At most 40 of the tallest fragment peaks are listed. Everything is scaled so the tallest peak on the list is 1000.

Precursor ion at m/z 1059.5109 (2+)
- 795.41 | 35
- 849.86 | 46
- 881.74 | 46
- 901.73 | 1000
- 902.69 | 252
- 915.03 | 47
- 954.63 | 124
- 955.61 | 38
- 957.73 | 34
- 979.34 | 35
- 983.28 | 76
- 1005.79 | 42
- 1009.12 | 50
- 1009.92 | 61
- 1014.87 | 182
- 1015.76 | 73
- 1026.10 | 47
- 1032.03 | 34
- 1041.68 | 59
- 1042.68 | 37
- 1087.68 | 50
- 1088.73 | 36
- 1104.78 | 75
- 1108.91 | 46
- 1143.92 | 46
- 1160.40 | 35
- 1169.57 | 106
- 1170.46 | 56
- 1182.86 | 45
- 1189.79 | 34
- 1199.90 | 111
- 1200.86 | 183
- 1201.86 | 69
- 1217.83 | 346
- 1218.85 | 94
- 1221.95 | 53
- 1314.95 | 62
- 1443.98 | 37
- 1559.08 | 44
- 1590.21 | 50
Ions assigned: {"y7": 901.73, "y8": 1014.87, "y9": 1143.92, "y10": 1200.86, "y13": 1559.08, "b10": 1104.78, "b11": 1217.83, "y10-18": 1182.86, "b9-18": 957.73, "b10-17": 1087.68, "b11-18": 1199.90, "a11": 1189.79, "y7 iso1": 902.69, "y8 iso1": 1015.76, "b10-17 iso1": 1088.73, "y10 iso1": 1201.86, "b11 iso1": 1218.85}
Best match: FLGLEDENGEIPENSLWR
Certainty: probable, 90%
Molecular formula: C94H140N24O32
Calculated mass: 2117.0065 Da
Error: +0.3 ppm
Share of listed intensity explained: 69%
Backbone bonds with an ion: 5 of 17
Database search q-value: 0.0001
Protein: Uncharacterized protein AIR3L1-1 (AIR3L1-1, D8RLV7)
Protein positions: 77-94
Organism: Selaginella moellendorffii
Measured neutral mass: 2117.007 Da
Order not fixed by the main ion series: F1-E5, D6-N8, P12-R18

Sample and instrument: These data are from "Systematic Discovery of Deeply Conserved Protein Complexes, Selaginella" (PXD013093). The sample derives from Selaginella moellendorffii. Experimental condition: run type: fraction series; material: green tissue; extract: native protein extract, size exclusion chromatography; fraction: SEC fraction 26. The protease used was trypsin. These spectra were measured on Orbitrap Fusion Lumos. Fragments were measured at unit resolution, so match them within 0.5 m/z.